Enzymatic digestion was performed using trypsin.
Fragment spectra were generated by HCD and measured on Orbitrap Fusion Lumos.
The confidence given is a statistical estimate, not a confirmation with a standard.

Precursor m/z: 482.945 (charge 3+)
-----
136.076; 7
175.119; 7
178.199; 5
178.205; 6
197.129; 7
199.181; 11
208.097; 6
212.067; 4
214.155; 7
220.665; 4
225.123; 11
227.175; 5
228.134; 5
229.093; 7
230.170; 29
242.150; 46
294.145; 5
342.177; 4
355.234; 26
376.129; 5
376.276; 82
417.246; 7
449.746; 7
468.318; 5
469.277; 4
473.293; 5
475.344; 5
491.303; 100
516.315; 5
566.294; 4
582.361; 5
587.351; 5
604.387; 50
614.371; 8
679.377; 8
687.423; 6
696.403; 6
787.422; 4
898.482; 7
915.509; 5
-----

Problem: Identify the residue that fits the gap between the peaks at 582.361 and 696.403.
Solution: Spacing 114.042 -> asparagine (N), residue mass 114.043.

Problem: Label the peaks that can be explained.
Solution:
* 376.276 = y1
* 491.303 = y2
* 604.387 = y3
* 242.150 = b2
* 355.234 = b3
* 468.318 = b4
* 582.361 = b5
* 696.403 = b6
* 473.293 = y2-18
* 687.423 = y4-64
* 915.509 = y6-64
* 225.123 = b2-17
* 679.377 = b6-17
* 214.155 = a2
* 199.181 = LI-28 internal
* 227.175 = LI internal
* 228.134 = IN internal
* 229.093 = NN internal
* 342.177 = INN internal
* 376.129 = NNM[Oxidation] internal
* 469.277 = QLIN internal
* 230.170 = tag ion

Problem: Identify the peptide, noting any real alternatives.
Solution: IQLINNM[Oxidation]LDK[TMT6plex] (near certain)

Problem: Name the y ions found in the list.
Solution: y1, y2 and y3.